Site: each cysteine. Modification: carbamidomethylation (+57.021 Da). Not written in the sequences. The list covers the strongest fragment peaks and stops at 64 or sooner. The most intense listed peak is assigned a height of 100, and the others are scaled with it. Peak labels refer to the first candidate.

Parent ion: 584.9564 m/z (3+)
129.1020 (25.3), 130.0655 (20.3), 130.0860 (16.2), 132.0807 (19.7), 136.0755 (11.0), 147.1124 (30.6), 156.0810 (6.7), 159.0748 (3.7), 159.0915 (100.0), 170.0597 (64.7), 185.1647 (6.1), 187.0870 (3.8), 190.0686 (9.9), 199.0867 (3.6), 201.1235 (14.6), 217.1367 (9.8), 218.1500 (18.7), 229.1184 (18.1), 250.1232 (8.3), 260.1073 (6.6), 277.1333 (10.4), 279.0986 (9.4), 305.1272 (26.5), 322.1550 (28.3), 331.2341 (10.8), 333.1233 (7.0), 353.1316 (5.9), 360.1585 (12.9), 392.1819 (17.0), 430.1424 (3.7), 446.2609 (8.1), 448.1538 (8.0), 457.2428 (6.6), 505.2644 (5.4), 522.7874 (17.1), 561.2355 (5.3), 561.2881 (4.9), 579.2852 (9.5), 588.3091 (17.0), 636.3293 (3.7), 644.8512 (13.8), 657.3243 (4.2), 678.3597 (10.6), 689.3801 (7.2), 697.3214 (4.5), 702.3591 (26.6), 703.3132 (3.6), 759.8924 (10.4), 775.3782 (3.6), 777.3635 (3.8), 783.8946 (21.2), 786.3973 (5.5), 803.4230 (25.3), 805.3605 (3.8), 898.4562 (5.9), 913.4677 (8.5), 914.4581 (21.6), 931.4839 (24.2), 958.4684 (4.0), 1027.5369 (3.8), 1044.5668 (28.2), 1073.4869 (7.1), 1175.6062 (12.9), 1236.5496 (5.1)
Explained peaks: 147.1124: y1, 218.1500: y2, 331.2341: y3, 446.2609: y4, 561.2881: y5, 689.3801: y6, 803.4230: y7, 931.4839: y8, 1044.5668: y9, 522.7874: y9++, 1175.6062: y10, 588.3091: y10++, 644.8512: y11++, 702.3591: y12++, 783.8946: y13++, 129.1020: y1-H2O, 130.0860: y1-NH3, 201.1235: y2-NH3, 786.3973: y7-NH3, 913.4677: y8-H2O, 914.4581: y8-NH3, 457.2428: y8-H2O++, 1027.5369: y9-NH3, 775.3782: y13-NH3++, 703.3132: b11-NH3++, 322.1550: a2, 579.2852: parent-NH3+++, 229.1184: internal DL, 279.0986: internal YD, 360.1585: internal DLM, 392.1819: internal YDL, 136.0755: immonium Y, 159.0915: immonium W
First choice: WYDLMIQNKDDLAK
ID confidence: high
PTMs: none
Precursor mass error: -4.5 ppm
Backbone bonds with an ion: 13 of 13
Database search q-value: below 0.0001
Protein's organism: Mus musculus

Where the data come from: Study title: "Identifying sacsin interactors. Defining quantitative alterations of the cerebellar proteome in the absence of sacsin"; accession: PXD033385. Species listed for the study: Homo sapiens and Mus musculus. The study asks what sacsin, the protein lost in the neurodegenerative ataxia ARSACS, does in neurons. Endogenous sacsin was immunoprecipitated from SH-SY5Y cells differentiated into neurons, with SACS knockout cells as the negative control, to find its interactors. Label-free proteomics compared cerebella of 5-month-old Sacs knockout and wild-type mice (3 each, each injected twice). Sample conditions: strain: C57BL/6; material: cerebellum; genotype: wild type; extract: whole tissue lysate (8 M urea); method: Orbitrap Exploris 480. Digestion: trypsin. Precursors were fragmented using HCD.